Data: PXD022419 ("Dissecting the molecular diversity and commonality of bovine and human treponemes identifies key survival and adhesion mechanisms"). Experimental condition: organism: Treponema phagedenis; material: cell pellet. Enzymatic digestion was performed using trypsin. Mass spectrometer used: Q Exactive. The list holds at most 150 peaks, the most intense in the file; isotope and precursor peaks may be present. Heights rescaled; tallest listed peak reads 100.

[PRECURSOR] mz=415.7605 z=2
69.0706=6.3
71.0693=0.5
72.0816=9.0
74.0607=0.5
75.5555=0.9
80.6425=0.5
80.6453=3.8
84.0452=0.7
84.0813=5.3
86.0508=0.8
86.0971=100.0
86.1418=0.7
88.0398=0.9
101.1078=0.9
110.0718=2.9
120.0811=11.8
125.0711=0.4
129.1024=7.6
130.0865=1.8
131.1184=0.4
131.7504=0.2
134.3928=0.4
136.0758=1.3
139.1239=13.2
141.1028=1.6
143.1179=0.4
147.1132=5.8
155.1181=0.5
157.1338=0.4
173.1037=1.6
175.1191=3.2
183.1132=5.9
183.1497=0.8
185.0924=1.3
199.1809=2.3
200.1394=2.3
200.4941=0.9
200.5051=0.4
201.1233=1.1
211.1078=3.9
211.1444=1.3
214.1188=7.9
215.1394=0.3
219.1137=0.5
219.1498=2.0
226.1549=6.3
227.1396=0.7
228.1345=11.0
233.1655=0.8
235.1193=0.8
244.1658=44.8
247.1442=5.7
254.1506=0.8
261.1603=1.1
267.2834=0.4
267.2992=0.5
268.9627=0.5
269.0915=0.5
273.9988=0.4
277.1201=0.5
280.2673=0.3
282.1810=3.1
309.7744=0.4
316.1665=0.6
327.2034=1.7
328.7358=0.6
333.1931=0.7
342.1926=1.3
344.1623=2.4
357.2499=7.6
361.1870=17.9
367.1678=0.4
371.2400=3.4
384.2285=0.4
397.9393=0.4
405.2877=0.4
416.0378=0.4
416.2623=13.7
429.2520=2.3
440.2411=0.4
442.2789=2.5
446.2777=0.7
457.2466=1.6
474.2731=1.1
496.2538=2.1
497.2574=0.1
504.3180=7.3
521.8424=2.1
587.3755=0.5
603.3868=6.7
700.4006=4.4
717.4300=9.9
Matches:
- INVFLPK | 95%
- LNVFLPK | 5%
Precursor mass error: +0.3 ppm
Intensity explained: 75%
Backbone bonds with an ion: 6 of 6
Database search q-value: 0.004
Precursor neutral mass: 829.506 Da
Peptide ends: one end was not made by the enzyme
Stretches of unproven order: none
Fragment annotation for the first candidate:
72.0816: V immonium
84.0813: K-NH3 immonium
86.0971: L/I immonium
101.1078: K immonium
120.0811: F immonium
129.1024: y1-H2O
130.0865: y1-NH3
147.1132: y1
183.1497: int. LP-CO
200.1394: a2
211.1078: b2-NH3
211.1444: int. LP
214.1188: int. NV
219.1498: int. VF-CO
226.1549: y2-H2O
227.1396: y2-NH3
228.1345: b2
233.1655: int. FL-CO
244.1658: y2
247.1442: int. VF
261.1603: int. FL
327.2034: b3
357.2499: y3
361.1870: int. NVF
446.2777: a4
457.2466: b4-NH3
474.2731: b4
504.3180: y4
603.3868: y5
700.4006: y6-NH3
717.4300: y6